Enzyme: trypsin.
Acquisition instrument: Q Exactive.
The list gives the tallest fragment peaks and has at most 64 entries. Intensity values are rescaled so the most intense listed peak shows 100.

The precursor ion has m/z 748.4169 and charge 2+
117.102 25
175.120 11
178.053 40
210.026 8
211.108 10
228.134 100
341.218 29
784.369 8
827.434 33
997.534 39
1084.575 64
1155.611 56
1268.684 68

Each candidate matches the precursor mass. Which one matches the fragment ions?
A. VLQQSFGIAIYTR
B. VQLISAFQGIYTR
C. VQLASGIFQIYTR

C = VQLASGIFQIYTR.

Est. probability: 99%
What each peak is: 175.12 [y1]; 211.11 [b2-NH3]; 228.13 [b2]; 341.22 [b3]; 827.43 [y6]; 997.53 [y8]; 1084.58 [y9]; 1155.61 [y10]; 1268.68 [y11]